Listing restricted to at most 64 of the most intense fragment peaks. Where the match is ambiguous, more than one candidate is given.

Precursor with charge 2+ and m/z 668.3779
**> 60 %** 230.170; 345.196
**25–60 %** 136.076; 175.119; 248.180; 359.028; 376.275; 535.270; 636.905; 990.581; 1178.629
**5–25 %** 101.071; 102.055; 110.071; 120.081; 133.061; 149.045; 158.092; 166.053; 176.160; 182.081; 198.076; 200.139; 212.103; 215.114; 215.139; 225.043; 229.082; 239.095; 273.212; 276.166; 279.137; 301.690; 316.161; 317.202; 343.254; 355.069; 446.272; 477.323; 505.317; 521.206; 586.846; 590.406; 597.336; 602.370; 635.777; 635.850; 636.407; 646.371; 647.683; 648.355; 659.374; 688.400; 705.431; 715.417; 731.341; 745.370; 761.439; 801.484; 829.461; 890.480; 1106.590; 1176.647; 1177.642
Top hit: (+229.16)-SW(+31.99)LLELTGR
Confidence: high, 90%
Modifications: a TMT 6/10/11-plex tag on the N-terminus and dioxidation on W2
Chemical formula: C57[13C]4H99N14[15N]O18
Calculated monoisotopic mass: 1334.7397 Da
Precursor error: +1.2 ppm
Share of listed intensity explained: 28%
Bonds covered: 6 of 8
Assigned peaks: 102.055 immonium E, 158.092 y1-NH3, 175.119 y1, 215.114 y2-NH3, 230.170 tag ion, 316.161 y3-NH3, 317.202 b1, 446.272 y4, 535.270 b2, 648.355 b3, 659.374 prec-H2O++, 688.400 y6, 761.439 b4, 801.484 y7, 890.480 b5

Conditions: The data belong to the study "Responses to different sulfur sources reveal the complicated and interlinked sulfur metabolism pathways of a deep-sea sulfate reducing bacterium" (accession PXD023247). The sample originates from Oceanidesulfovibrio marinus. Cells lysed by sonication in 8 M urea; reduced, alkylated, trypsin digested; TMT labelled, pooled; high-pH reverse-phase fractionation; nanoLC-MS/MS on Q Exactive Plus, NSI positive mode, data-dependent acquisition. Conditions of this sample: run type: fraction series; strain: CS1; material: cells. Proteolytic enzyme: trypsin. Setup: Q Exactive Plus, HCD.